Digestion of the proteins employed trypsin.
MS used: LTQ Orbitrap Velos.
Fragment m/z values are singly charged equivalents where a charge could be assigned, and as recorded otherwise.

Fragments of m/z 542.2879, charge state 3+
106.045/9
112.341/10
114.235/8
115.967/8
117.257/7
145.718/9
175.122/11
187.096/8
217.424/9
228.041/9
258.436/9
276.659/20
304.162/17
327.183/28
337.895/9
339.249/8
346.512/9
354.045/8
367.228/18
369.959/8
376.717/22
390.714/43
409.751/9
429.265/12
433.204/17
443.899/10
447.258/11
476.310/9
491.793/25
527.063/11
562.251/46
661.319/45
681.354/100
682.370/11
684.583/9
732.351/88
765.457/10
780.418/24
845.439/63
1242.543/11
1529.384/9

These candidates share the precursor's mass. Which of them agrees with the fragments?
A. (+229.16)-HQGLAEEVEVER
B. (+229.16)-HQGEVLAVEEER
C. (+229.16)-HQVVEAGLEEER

It's B: (+229.16)-HQGEVLAVEEER. Matched b and y ion counts: 4 for A, 13 for B and 7 for C.

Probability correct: 99%
Peak annotations: 175.122 [y1] | 276.659 [b3(2+)] | 304.162 [y2] | 367.228 [b1] | 390.714 [b5(2+)] | 433.204 [y3] | 447.258 [b6(2+)] | 562.251 [y4] | 661.319 [y5] | 681.354 [b4] | 732.351 [y6] | 780.418 [b5] | 845.439 [y7]